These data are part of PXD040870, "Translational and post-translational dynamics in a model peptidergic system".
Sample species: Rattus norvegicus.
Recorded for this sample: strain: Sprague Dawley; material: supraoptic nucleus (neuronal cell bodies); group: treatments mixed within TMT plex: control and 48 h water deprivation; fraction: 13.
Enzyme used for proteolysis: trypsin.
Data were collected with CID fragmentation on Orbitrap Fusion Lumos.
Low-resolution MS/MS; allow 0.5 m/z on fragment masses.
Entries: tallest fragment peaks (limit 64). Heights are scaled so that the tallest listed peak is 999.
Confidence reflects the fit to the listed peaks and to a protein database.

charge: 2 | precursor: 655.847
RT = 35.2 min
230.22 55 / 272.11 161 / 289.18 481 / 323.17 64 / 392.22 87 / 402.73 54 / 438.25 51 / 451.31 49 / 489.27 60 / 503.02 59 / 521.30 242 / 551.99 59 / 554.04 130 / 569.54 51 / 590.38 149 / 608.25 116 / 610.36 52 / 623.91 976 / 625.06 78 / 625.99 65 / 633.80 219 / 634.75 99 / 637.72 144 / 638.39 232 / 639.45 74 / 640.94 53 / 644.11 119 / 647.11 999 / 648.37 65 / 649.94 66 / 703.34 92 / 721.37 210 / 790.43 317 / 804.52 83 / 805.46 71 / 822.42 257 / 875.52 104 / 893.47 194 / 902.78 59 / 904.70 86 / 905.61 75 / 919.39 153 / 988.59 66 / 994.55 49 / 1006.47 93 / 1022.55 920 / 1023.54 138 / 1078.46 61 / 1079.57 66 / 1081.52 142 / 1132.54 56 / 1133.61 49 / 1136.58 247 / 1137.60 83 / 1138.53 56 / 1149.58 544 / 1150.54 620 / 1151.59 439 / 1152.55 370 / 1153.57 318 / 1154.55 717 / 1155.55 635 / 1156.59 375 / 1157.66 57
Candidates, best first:
1. (tmtpro)-SESLTAENR | 0.99
Modifications: a TMTpro tag on the N-terminus | Calculated monoisotopic mass: 1309.6798 Da | Matched intensity: 40% | Protein match: HECT and RLD domain containing E3 ubiquitin protein ligase family member 1 (Herc1, A0A0G2JTT6) | Protein positions: 1489-1497 | Measured neutral mass: 1309.679 Da | Order not fixed by the main ion series: none
Labelled peaks:
230.22 55 ? / 272.11 161 y2-NH3 / 289.18 481 y2 / 323.17 64 ? / 392.22 87 b1 / 402.73 54 ? / 438.25 51 ? / 451.31 49 ? / 489.27 60 y4 / 503.02 59 ? / 521.30 242 b2 / 551.99 59 ? / 554.04 130 ? / 569.54 51 ? / 590.38 149 y5 or b3-H2O / 608.25 116 b3 / 610.36 52 ? / 623.91 976 ? / 625.06 78 ? / 625.99 65 ? / 633.80 219 ? / 634.75 99 ? / 637.72 144 ? / 638.39 232 ? / 639.45 74 ? / 640.94 53 ? / 644.11 119 ? / 647.11 999 precursor-H2O²⁺ / 648.37 65 ? / 649.94 66 ? / 703.34 92 y6 / 721.37 210 b4 / 790.43 317 y7 / 804.52 83 b5-H2O / 805.46 71 ? / 822.42 257 b5 / 875.52 104 b6-H2O / 893.47 194 b6 / 902.78 59 ? / 904.70 86 ? / 905.61 75 ? / 919.39 153 y8 / 988.59 66 ? / 994.55 49 a7 / 1006.47 93 ? / 1022.55 920 b7 / 1023.54 138 b7 M+1 / 1078.46 61 ? / 1079.57 66 ? / 1081.52 142 ? / 1132.54 56 ? / 1133.61 49 ? / 1136.58 247 b8 / 1137.60 83 b8 M+1 / 1138.53 56 ? / 1149.58 544 ? / 1150.54 620 ? / 1151.59 439 ? / 1152.55 370 ? / 1153.57 318 ? / 1154.55 717 ? / 1155.55 635 ? / 1156.59 375 ? / 1157.66 57 ?